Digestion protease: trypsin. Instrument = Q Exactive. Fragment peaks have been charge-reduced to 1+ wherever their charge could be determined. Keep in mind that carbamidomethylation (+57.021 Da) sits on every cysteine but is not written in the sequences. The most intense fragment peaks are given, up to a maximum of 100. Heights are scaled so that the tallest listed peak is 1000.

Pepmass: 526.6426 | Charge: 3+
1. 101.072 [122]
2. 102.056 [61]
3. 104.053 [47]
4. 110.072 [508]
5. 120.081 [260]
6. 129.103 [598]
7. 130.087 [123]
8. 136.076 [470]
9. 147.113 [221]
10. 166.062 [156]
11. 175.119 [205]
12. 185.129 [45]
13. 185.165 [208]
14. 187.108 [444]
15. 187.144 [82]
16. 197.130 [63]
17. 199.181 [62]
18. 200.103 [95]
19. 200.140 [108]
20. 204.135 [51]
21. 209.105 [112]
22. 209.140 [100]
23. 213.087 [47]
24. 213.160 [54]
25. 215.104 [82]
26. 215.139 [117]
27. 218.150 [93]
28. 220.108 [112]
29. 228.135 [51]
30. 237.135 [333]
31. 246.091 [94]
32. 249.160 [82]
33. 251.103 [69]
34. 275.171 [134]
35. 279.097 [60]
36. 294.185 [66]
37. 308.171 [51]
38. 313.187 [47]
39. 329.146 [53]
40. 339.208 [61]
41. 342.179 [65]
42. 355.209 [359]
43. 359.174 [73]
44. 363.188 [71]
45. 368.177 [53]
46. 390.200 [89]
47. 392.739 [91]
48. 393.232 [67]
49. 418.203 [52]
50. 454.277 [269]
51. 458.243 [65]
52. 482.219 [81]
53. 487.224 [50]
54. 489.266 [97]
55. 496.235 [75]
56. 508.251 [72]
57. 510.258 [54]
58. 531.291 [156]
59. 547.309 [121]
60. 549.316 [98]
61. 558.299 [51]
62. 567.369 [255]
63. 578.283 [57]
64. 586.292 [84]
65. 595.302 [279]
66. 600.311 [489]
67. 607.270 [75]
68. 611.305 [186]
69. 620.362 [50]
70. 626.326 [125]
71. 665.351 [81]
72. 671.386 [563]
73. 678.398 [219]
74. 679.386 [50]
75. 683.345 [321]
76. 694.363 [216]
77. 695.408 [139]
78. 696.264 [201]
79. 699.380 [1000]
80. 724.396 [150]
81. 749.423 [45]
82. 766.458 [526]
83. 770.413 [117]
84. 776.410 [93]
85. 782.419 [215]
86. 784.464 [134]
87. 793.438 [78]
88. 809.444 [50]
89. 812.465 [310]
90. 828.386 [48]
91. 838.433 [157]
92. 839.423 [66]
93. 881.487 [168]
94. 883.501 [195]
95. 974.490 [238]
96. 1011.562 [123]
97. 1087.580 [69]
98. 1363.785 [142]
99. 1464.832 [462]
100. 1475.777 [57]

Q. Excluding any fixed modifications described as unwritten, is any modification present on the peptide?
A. Modifications to report: none.

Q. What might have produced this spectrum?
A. ITNRDVIAQIVHAK (confidence 0.99)

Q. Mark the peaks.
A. {"101.072": "imm(Q)", "110.072": "imm(H)", "129.103": "y1-H2O", "130.087": "y1-NH3", "147.113": "y1", "187.144": "a2", "197.130": "b2-H2O", "200.140": "y2-H2O", "215.139": "b2", "218.150": "y2", "308.171": "int(VHA)", "313.187": "int(IAQ)", "355.209": "y3", "454.277": "y4", "487.224": "int(TNRD)", "600.311": "b5", "671.386": "a6", "678.398": "y6-NH3", "699.380": "b6", "766.458": "y7", "784.464": "a7", "812.465": "b7", "883.501": "b8", "1011.562": "b9", "1363.785": "y12", "1464.832": "y13"}

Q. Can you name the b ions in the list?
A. b2, b5, b6, b7, b8 and b9.